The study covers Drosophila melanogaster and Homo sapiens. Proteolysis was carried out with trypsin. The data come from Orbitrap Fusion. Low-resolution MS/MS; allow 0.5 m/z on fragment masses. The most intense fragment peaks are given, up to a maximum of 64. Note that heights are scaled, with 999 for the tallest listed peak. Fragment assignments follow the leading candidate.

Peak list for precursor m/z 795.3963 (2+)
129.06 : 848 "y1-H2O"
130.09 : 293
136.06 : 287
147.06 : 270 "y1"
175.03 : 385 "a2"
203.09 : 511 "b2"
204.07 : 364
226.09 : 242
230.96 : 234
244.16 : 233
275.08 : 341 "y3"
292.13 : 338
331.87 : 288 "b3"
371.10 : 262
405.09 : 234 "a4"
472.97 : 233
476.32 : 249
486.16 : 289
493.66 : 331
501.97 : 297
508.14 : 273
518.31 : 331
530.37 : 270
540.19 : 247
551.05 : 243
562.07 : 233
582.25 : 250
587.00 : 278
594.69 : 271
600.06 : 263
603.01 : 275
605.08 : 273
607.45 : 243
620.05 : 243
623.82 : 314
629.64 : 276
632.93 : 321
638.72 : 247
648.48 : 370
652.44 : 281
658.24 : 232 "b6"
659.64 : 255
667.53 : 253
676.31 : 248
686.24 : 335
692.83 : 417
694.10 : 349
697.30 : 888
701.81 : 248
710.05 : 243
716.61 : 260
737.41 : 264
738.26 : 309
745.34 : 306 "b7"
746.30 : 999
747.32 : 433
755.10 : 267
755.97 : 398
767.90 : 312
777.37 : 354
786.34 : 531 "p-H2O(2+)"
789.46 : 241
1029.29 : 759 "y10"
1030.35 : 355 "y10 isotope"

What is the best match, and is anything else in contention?
AMETQPSKEDVVAGK
P(correct): 0.99

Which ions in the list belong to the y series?
y1, y3 and y10.